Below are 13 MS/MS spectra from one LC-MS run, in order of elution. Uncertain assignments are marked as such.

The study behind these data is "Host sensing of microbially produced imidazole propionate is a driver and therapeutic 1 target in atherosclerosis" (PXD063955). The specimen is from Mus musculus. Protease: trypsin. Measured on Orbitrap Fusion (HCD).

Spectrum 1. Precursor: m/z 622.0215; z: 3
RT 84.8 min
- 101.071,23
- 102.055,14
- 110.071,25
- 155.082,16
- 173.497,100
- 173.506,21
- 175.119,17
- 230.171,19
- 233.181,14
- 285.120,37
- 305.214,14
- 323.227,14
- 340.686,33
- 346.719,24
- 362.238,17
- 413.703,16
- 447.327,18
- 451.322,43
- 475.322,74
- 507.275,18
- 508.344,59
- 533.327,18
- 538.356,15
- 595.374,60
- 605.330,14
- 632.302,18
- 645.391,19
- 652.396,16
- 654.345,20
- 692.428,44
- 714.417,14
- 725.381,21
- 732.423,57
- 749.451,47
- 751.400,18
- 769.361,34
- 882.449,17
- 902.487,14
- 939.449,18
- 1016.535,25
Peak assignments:
y1	451.322
y2	508.344
y3	595.374
y4	692.428
y4²⁺	346.719
y5	749.451
b1	362.238
b2	475.322
b4	645.391
b5	732.423
b7	902.487
b8	1016.535
b5-H2O	714.417
a2	447.327
internal GP	155.082
internal P[+15.9949]GN	285.120
tag ion	305.214
Match: [+304.2071]-GLP[+15.9949]GSP[+15.9949]GNVGPSGK[+304.2071] (0.75); else anything else (0.25)

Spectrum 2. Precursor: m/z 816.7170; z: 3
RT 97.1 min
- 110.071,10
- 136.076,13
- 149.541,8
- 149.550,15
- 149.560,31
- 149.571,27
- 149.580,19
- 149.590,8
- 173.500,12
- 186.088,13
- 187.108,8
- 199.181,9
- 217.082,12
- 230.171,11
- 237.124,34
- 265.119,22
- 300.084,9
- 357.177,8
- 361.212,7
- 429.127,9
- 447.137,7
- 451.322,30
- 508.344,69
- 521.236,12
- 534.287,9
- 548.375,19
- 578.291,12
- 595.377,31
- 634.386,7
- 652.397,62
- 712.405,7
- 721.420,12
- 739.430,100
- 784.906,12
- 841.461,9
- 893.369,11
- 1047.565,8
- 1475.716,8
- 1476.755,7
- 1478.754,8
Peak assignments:
y1	451.322
y2	508.344
y3	595.377
y4	652.397
y5	739.430
y9²⁺	578.291
b2	265.119
b5	521.236
b8	893.369
y4-H2O	634.386
y5-H2O	721.420
y5-H2O²⁺	361.212
a2	237.124
internal AN	186.088
internal SV	187.108
internal SE	217.082
internal QDL	357.177
internal SEDD	447.137
Y immonium	136.076
Match: TYANAEQDLASEDDSVSGSGK[+304.2071] (0.90)
Monoisotopic mass: 2447.1261 Da | Precursor mass error: +1.3 ppm | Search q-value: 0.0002

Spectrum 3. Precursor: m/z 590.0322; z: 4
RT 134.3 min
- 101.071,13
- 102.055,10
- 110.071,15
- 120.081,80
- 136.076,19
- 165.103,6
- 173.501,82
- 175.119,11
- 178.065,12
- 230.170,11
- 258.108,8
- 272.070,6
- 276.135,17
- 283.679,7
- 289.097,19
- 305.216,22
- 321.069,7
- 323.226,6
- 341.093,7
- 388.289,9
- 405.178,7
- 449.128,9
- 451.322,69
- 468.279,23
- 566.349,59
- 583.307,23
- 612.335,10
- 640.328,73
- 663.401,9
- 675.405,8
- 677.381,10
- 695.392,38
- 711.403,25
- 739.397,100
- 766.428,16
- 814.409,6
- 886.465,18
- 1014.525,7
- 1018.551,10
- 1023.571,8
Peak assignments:
y1	451.322
y2	566.349
y2²⁺	283.679
y3	695.392
y4	766.428
b1	468.279
b2	583.307
b3	640.328
b4	739.397
b5	886.465
b6	1014.525
y3-H2O	677.381
a3	612.335
a4	711.403
internal QE	258.108
internal FQ	276.135
internal C[+57.0215]Q	289.097
internal C[+57.0215]C[+57.0215]	321.069
internal FQE	405.178
internal C[+57.0215]C[+57.0215]Q	449.128
Q immonium	101.071
E immonium	102.055
F immonium	120.081
Y immonium	136.076
tag ion	305.216
Match: [+304.2071]-YN[+0.9840]GVFQEC[+57.0215]C[+57.0215]QAEDK[+304.2071] (0.99)
Monoisotopic mass: 2356.0961 Da | Precursor mass error: +1.5 ppm | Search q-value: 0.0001

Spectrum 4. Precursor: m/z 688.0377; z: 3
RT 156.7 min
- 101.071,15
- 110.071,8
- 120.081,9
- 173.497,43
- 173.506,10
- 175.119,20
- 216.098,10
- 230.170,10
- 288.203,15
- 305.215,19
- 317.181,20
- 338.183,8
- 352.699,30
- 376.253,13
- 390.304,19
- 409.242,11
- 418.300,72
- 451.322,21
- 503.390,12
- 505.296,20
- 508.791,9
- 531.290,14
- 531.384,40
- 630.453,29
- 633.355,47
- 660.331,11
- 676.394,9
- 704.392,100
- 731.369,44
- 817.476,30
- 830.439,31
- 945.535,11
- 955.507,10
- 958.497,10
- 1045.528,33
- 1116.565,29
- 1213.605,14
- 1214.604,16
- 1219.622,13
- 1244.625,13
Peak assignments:
y1	175.119
y2	288.203
y4	531.290
y5	660.331
y6	731.369
y7	830.439
y8	958.497
y9	1045.528
y10	1116.565
y11	1244.625
b1	376.253
b2	505.296
b3	633.355
b4	704.392
b5	817.476
b6	945.535
a4	676.394
internal SQ	216.098
Q immonium	101.071
tag ion	305.215
Match: [+304.2071]-AEQALQASQVAENELR isolated at M+1 (0.99)
Monoisotopic mass: 2060.0823 Da | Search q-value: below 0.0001

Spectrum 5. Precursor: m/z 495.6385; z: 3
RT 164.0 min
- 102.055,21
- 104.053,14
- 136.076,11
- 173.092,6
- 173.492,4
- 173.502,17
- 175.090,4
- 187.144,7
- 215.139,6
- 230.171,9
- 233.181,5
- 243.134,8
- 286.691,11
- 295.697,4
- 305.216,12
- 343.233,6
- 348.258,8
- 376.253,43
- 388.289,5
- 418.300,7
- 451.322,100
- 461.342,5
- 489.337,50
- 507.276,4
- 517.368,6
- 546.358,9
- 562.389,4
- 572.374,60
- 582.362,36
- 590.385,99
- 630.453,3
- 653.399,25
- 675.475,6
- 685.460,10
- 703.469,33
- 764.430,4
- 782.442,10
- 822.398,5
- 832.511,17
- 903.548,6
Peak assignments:
y1	451.322
y2	582.362
y3	653.399
y4	782.442
b1	376.253
b2	489.337
b3	590.385
b4	703.469
b5	832.511
b6	903.548
y4-H2O	764.430
b3-H2O	572.374
b4-H2O	685.460
a1	348.258
a2	461.342
a3	562.389
a4	675.475
internal IT-CO	187.144
internal IT	215.139
internal IE	243.134
E immonium	102.055
M immonium	104.053
tag ion	305.216
Match: [+304.2071]-AITIEAMK[+304.2071] (0.99)
Monoisotopic mass: 1483.8929 Da | Precursor mass error: +0.5 ppm | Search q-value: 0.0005

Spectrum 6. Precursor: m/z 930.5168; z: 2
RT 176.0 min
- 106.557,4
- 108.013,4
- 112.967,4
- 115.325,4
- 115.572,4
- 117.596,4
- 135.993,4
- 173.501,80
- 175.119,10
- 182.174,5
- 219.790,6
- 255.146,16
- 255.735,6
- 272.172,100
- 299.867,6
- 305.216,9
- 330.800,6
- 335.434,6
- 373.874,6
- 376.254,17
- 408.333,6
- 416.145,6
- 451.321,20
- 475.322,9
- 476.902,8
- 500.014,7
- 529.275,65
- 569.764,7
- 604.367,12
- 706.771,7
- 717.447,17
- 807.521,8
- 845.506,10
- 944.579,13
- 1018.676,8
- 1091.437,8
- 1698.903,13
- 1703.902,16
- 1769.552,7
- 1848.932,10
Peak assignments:
y1	175.119
y2	272.172
y5	529.275
b1	376.254
b2	475.322
b3	604.367
b4	717.447
b5	845.506
b6	944.579
y2-NH3	255.146
tag ion	305.216
Match: [+304.2071]-AVELQVLSAN[+0.9840]GAEPR isolated at M+1 (0.90)
Monoisotopic mass: 1858.0121 Da

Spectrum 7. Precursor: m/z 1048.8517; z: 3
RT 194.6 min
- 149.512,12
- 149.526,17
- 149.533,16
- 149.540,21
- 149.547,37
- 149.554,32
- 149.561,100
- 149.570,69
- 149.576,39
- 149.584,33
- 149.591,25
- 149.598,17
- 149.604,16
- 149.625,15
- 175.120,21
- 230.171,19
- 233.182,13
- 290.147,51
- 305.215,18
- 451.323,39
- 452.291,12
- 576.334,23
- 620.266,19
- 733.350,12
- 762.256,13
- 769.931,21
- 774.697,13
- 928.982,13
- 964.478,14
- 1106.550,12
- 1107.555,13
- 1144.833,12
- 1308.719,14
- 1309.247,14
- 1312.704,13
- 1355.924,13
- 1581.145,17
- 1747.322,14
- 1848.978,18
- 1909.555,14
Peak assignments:
y1	175.120
y2	290.147
y6	620.266
y7	733.350
y10	1106.550
y11²⁺	769.931
b3	576.334
b6	964.478
tag ion	305.215
y10 iso1	1107.555
Match: [+304.2071]-GVN[+0.9840]C[+57.0215]IDYYSGGDK[+304.2071]PYLISGADDR (0.85); else anything else (0.15)
Monoisotopic mass: 3143.5367 Da | Precursor mass error: -1.1 ppm | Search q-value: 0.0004

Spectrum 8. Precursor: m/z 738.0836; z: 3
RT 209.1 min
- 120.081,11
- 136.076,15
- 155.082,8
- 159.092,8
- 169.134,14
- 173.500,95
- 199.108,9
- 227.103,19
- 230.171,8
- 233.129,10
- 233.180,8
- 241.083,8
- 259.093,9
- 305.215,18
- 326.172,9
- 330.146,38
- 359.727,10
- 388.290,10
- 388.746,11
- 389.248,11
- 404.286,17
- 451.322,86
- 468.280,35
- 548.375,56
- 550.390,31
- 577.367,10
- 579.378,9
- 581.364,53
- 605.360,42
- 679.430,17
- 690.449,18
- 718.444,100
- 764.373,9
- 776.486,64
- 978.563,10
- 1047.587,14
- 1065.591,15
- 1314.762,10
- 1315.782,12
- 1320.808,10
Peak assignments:
y1	451.322
y2	550.390
y3	679.430
y4	776.486
y4²⁺	388.746
b1	404.286
b3	605.360
b4	718.444
b6	978.563
b7	1065.591
b7-H2O	1047.587
a3	577.367
a4	690.449
internal EP-CO	199.108
internal EP	227.103
internal EE-H2O	241.083
internal EE	259.093
internal PEV	326.172
Y immonium	136.076
tag ion	305.215
Match: [+304.2071]-VSNLPYSIEEPEVK[+304.2071] (0.99)
Monoisotopic mass: 2211.2284 Da | Precursor mass error: +0.3 ppm | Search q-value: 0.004

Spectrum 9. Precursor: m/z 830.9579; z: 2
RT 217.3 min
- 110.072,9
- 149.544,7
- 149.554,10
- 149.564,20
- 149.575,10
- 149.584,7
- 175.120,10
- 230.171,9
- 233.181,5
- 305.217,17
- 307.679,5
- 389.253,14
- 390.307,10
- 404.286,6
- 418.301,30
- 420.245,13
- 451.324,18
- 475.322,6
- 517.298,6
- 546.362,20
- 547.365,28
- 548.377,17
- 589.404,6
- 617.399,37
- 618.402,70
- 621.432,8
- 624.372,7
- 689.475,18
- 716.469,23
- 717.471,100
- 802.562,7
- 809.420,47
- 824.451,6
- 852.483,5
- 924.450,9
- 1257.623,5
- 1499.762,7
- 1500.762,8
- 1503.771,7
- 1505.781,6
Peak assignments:
y1	175.120
y3	389.253
y7	809.420
y8	924.450
y11	1257.623
b1	404.286
b3	624.372
b5	852.483
tag ion	305.217
Match: [+304.2071]-VGYIN[+0.9840]GTFDLTR (0.70); else anything else (0.30)

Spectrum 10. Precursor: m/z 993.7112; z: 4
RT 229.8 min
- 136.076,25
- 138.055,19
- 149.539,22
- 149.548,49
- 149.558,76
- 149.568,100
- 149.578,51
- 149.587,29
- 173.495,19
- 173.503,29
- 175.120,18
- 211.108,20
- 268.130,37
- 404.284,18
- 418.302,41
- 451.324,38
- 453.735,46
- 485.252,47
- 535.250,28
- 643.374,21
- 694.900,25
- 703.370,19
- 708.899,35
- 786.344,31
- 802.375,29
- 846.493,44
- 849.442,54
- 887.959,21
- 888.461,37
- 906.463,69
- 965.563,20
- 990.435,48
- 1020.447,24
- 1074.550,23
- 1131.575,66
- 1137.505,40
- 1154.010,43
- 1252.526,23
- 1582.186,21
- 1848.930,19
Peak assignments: no ion series assigned
Match: no peptide assigned

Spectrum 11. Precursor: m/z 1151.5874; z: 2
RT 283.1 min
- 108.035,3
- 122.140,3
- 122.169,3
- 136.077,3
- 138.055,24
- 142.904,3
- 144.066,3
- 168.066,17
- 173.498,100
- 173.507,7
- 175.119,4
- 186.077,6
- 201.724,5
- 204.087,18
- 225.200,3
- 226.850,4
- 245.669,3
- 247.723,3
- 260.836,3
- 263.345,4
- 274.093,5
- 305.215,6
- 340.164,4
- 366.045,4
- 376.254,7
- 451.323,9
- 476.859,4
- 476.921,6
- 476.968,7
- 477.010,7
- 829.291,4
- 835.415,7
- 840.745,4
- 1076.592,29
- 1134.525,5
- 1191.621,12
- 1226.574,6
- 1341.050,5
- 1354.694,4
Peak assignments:
y1	175.119
y9	1076.592
y10	1191.621
y11	1354.694
b1	376.254
b5	835.415
b8	1226.574
Y immonium	136.077
tag ion	305.215
Match: [+304.2071]-ATENDIYN[+0.9840]FFSPLNPVR (0.90)
Monoisotopic mass: 2301.1602 Da | Precursor mass error: +0.0 ppm | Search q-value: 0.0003

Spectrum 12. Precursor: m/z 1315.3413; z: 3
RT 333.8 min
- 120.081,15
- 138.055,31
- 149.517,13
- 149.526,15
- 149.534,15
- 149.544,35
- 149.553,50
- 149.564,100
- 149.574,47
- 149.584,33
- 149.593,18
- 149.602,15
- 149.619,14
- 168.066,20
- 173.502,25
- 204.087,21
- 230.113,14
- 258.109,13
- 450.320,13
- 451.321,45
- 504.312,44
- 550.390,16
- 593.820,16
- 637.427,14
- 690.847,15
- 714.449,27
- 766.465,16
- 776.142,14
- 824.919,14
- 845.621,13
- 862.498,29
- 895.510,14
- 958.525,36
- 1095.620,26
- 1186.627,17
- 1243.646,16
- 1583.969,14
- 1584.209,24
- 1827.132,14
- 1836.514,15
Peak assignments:
y1	451.321
y2	550.390
y3	637.427
y4	766.465
y5	895.510
y7	1095.620
b2	504.312
b4	714.449
b6	958.525
b8	1186.627
b9	1243.646
F immonium	120.081
Match: [+304.2071]-AQPLEDLDGFQELFQTPAGANDSVTVEESVK[+304.2071] isolated at M+1 (0.60); else [+304.2071]-AQPLEDLDGFQELFQTPAGAN[+0.9840]DSVTVEESVK[+304.2071] (0.15); else [+304.2071]-AQPLEDLDGFQ[+0.9840]ELFQTPAGANDSVTVEESVK[+304.2071] (0.10); else anything else (0.15)

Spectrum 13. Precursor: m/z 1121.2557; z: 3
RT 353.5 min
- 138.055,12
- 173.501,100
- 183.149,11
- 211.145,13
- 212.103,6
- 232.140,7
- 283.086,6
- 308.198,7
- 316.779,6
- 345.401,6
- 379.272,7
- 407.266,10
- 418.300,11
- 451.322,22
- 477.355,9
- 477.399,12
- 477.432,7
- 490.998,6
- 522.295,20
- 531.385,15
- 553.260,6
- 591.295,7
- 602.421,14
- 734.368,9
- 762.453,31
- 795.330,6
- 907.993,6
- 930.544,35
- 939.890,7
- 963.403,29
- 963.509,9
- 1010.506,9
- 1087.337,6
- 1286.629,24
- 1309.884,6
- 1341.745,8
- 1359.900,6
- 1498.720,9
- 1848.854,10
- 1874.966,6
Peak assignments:
y2	232.140
y5	591.295
y8	963.403
y11	1286.629
y13	1498.720
y18²⁺	1010.506
b1	418.300
b2	531.385
b3	602.421
b4	762.453
b6	930.544
b10	1341.745
internal LPP	308.198
internal PPIV	407.266
internal PPIVD	522.295
Match: [+304.2071]-LIAC[+57.0215]PAPNSLPPIVDPDPLIPC[+57.0215]DLMDGR isolated at M+1 (0.90)
Monoisotopic mass: 3359.7252 Da | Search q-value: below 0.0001